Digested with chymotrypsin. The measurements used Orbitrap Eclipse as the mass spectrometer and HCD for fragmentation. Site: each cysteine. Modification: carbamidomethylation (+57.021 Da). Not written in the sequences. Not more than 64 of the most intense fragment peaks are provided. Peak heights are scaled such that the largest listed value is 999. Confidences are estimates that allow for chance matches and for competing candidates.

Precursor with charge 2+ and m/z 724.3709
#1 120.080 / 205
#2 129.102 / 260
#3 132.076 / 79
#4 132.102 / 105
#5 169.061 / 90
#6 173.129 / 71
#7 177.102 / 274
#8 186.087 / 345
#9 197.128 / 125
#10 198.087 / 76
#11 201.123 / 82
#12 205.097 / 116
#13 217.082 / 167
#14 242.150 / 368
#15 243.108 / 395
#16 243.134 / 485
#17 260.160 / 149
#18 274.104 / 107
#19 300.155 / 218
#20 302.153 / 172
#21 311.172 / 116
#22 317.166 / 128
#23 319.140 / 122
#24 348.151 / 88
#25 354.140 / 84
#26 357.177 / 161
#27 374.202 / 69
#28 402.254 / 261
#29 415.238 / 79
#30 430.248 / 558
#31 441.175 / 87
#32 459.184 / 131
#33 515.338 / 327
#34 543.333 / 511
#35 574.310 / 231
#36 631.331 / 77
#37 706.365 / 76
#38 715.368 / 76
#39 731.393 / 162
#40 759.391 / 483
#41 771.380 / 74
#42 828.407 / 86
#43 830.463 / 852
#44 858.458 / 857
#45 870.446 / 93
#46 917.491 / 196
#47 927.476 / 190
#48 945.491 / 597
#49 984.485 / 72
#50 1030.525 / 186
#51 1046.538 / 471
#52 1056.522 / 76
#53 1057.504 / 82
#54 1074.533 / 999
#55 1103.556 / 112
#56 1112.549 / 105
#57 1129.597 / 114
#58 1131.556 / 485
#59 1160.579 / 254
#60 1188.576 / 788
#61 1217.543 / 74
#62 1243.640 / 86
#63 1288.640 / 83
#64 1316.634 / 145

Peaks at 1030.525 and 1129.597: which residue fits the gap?
Observed 99.072, residue mass 99.068, matched to valine (V).

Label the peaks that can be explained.
y1 132.10, y2 260.16, y4 374.20, y10 1030.53, y11 1129.60, y12 1243.64, b2 205.10, b3 319.14, b5 574.31, b6 631.33, b7 759.39, b8 858.46, b9 945.49, b10 1074.53, b11 1131.56, b12 1188.58, b13 1316.63, y2-H2O 242.15, y2-NH3 243.13, y3-NH3 300.16, y4-NH3 357.18, b9-H2O 927.48, b10-H2O 1056.52, b10-NH3 1057.50, a2 177.10, a7 731.39, a8 830.46, a9 917.49, a10 1046.54, a11 1103.56, a12 1160.58, a13 1288.64, parent-H2O^2 715.37, internal GQ 186.09, internal SE 217.08, internal GGQ 243.11, internal SEG 274.10, F immonium 120.08

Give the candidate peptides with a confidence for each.
GFNVRGQVSEGGQL
Probability correct: 0.99